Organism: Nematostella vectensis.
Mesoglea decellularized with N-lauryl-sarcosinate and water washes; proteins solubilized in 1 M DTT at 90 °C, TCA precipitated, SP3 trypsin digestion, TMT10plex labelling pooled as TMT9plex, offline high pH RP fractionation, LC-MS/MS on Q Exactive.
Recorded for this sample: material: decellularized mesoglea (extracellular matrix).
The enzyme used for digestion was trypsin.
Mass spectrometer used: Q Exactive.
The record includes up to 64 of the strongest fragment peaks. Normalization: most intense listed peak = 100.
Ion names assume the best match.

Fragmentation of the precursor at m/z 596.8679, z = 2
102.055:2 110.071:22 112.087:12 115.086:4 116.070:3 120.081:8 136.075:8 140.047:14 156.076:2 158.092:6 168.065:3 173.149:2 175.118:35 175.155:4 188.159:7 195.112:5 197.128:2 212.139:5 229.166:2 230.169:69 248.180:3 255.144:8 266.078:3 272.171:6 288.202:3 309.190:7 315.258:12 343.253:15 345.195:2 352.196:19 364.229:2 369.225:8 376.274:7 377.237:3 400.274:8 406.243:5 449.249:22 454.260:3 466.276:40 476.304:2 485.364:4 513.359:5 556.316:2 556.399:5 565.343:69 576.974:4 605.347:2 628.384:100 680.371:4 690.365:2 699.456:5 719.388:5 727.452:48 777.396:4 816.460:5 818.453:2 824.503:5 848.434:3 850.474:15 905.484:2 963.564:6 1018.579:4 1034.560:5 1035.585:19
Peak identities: 175.118 y1, 272.171 y2, 369.225 y3, 466.276 y4, 565.343 y5, 680.371 y6, 850.474 y8, 343.253 b1, 400.274 b2, 513.359 b3, 628.384 b4, 727.452 b5, 824.503 b6, 158.092 y1-NH3, 255.144 y2-NH3, 352.196 y3-NH3, 449.249 y4-NH3, 315.258 a1, 485.364 a3, 699.456 a5, 195.112 int. PP, 197.128 int. VP, 112.087 imm(R-NH3), 230.169 tag ion
Top candidate: (tmt)-LGLDVPPPR (confidence 99%)
Mods: a TMT 6/10/11-plex tag on the N-terminus
Molecular formula: C52[13C]4H94N13[15N]O14
Bonds covered: 8 of 8
Protein: Peptidase A1 domain-containing protein (NEMVEDRAFT_v1g81470, A7RH56)
Protein's organism: Nematostella vectensis